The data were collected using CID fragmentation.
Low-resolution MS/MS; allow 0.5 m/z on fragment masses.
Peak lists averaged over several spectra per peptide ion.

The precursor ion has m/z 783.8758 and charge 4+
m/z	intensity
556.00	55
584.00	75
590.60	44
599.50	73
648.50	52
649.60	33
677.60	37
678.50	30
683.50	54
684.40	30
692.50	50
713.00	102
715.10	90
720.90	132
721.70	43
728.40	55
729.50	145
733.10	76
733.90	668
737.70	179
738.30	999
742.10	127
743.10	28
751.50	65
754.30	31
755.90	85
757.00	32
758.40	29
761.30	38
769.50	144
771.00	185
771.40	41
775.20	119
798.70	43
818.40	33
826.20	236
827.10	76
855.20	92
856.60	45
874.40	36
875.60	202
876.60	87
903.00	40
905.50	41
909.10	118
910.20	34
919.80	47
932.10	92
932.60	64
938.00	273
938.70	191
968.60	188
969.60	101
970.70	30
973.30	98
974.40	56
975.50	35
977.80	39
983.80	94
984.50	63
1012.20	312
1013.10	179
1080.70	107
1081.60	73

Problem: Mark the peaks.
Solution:
ion	m/z
y(12)(2+)	713.00
y(18)(3+)	720.90
b(13)(2+)	742.10
y(13)(2+)	769.50
y(7)	818.40
y(14)(2+)	826.20
b(15)(2+)	855.20
b(8)	874.40
y(15)(2+)	875.60
y(8)	905.50
y(23)(3+)	909.10
y(24)(3+)	938.00
y(16)(2+)	968.60
b(9)	973.30
b(9) iso1	974.40
y(25)(3+) or b(17)(2+)	983.80
y(17)(2+)	1012.20
y(18)(2+)	1080.70

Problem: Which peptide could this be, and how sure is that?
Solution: LAHSC[+57.0215]SAFVHSWVLLEETC[+57.0215]SGGC[+57.0215]KLQR, high, 99%

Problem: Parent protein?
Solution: Vitellogenin-1 (VTG1, P87498), residues 1799 to 1825.